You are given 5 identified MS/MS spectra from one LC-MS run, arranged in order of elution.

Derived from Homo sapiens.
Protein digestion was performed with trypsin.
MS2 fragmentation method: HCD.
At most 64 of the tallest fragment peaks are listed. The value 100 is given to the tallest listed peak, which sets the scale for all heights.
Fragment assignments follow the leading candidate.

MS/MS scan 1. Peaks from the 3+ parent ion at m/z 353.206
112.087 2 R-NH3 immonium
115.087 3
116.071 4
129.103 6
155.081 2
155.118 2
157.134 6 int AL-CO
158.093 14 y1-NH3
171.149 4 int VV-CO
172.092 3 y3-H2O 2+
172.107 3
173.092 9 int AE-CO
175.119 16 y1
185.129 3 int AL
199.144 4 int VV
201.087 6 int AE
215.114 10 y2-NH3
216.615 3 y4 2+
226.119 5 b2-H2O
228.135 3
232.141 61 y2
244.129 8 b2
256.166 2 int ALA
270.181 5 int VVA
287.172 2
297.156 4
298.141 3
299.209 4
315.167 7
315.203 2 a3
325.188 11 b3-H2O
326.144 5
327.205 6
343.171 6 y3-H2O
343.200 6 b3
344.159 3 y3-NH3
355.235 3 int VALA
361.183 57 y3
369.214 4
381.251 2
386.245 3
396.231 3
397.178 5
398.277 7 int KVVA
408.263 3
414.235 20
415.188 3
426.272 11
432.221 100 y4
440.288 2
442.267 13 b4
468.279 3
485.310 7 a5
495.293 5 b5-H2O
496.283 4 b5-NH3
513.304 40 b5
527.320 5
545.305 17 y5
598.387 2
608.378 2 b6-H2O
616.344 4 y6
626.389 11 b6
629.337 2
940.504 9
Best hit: DKVVALAEGR
Posterior probability: 99%
Mods: none
Intensity explained: 78%
Species: Homo sapiens

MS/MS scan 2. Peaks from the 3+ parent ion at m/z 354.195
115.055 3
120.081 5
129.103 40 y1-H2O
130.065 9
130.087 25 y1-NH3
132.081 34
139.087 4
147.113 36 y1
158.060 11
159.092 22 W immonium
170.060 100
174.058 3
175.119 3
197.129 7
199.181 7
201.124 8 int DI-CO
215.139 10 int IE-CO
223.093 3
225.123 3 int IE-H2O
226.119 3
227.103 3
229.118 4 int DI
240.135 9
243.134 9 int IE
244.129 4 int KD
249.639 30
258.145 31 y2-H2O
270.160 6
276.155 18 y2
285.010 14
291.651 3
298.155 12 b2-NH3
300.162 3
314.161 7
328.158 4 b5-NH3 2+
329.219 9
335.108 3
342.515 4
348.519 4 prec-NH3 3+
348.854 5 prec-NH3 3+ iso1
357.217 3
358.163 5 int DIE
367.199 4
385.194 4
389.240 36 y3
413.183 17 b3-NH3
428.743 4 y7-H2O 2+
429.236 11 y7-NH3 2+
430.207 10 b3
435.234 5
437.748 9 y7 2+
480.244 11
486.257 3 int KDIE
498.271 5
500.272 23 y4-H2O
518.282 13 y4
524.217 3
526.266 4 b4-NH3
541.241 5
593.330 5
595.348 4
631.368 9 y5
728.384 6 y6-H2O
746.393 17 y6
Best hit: WKDIELEK
Posterior probability: 99%
Mods: none
Intensity explained: 55%
Species: Homo sapiens

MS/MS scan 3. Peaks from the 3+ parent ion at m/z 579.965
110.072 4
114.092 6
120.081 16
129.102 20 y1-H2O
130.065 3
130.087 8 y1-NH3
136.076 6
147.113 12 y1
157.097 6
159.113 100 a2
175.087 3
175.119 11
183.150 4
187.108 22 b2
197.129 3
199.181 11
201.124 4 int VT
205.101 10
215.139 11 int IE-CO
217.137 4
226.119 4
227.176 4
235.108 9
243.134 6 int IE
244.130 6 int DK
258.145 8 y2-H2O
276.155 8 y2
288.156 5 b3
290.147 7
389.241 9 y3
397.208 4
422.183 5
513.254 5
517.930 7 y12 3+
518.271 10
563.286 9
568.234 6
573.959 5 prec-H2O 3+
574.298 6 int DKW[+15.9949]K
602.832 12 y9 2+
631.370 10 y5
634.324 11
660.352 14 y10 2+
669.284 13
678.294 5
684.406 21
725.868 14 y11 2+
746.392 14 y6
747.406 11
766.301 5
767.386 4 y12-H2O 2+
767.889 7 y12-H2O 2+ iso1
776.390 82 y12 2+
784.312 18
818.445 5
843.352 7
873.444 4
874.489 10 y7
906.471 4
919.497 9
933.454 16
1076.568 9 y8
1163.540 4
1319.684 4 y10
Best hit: SVTMDKW[+15.9949]KDIELEK
Posterior probability: 95%
Mods: oxidation on W7
Intensity explained: 60%
Species: Homo sapiens

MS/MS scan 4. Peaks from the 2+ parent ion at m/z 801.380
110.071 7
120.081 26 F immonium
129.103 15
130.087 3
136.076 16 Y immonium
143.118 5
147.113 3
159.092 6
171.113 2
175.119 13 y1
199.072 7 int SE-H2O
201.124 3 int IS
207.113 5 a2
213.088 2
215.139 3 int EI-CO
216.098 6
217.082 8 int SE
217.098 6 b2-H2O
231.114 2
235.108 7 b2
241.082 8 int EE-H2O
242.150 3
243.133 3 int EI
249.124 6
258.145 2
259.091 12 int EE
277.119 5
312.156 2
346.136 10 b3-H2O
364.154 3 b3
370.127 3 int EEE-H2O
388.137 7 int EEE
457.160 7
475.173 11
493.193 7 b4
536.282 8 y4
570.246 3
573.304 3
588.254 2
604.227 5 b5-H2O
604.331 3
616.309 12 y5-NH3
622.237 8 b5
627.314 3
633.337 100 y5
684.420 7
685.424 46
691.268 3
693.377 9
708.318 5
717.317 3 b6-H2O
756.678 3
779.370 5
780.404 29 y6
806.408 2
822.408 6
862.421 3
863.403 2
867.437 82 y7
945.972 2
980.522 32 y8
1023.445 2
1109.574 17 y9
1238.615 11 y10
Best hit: FSEEEISFPPTYR
Posterior probability: 99%
Mods: none
Intensity explained: 69%
Species: Homo sapiens

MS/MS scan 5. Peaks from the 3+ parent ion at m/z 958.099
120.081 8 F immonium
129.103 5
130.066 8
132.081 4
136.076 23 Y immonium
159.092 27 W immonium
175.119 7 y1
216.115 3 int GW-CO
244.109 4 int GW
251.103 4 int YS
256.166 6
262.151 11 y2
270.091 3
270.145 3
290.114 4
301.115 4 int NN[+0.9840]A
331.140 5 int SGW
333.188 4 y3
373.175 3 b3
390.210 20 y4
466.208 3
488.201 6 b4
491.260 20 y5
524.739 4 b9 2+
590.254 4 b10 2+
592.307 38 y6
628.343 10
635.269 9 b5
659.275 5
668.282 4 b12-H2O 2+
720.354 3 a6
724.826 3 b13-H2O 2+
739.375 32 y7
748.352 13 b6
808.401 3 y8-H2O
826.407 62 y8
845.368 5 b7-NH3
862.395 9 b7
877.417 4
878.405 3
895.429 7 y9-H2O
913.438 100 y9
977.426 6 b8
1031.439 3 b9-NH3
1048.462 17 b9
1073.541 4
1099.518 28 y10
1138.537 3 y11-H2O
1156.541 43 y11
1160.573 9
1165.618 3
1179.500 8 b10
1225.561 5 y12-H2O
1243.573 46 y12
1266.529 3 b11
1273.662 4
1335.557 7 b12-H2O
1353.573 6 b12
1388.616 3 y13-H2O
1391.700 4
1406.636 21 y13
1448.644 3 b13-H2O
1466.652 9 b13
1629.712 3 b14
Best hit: KEDDFLNN[+0.9840]AMSSLYSGWSSFTTGASR
Posterior probability: 95%
Mods: deamidation on N8
Intensity explained: 89%
Species: Homo sapiens